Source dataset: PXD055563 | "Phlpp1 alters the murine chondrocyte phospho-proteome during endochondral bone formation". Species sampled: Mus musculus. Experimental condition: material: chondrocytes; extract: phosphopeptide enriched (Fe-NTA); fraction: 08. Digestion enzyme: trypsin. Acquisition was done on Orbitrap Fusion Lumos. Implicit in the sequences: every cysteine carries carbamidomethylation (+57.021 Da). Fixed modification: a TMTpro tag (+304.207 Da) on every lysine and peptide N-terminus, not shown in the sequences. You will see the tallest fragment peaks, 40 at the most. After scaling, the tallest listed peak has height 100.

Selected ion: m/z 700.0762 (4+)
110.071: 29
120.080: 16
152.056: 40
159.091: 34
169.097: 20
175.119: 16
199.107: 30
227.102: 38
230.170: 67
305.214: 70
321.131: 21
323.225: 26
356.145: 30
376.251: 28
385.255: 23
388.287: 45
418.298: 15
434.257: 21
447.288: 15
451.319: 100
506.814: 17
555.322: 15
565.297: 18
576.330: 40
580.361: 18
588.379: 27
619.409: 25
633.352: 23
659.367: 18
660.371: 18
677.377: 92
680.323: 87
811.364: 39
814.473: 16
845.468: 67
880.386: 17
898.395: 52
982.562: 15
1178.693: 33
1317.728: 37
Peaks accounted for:
451.319	y1 +K
619.409	y3 +PA
434.257	b1 +E
565.297	b2 +M
680.323	b3 +D
811.364	b4 +M
898.395	b5 +S
506.814	y7-98^2
880.386	b5-18
356.145	PEE internal
305.214	intact tag
Possible peptides:
* EMDMSPEEVAPS[Phospho]PRAS[Phospho]PAK - 90%
Calculated mass: 2796.2762 Da; Intensity explained: 35%; Taxon: Mus musculus